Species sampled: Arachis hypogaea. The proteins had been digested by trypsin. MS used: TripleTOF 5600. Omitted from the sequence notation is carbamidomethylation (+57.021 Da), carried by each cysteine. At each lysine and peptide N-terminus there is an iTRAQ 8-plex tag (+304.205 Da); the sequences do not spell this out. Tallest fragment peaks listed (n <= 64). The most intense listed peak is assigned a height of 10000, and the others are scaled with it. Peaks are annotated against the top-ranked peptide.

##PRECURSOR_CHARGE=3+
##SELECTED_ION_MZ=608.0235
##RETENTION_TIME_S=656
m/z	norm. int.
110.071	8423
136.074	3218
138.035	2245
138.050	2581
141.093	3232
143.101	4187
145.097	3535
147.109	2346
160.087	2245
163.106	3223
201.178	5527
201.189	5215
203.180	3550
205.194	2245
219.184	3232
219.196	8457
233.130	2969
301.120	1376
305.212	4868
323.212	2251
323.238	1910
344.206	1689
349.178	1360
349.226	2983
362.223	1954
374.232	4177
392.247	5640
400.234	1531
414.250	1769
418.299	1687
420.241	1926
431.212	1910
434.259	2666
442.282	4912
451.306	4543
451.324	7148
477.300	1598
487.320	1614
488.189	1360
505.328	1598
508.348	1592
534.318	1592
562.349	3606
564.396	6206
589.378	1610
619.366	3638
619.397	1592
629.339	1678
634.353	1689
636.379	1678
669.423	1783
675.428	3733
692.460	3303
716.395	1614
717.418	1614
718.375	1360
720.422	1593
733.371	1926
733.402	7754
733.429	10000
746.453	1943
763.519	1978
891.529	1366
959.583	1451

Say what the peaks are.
{"451.324": "y1 +K", "564.396": "y2 +L", "692.460": "y3 +Q", "392.247": "b1 +S", "505.328": "b2 +L", "562.349": "b3 +G", "619.366": "b4 +G", "733.402": "b5 +N", "675.428": "y3-NH3", "487.320": "b2-H2O", "716.395": "b5-NH3", "305.212": "cleaved tag"}

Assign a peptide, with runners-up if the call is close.
SLGGNPTQAQLK
Confidence in the match: 99%
Next best: none found

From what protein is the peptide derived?
EF-hand domain-containing protein (Ahy_A05g025851, A0A444Z8W2), residues 39 to 50.

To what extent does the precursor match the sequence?
Theory gives m/z 608.0263; the error is then -4.5 ppm.

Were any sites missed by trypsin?
No missed sites.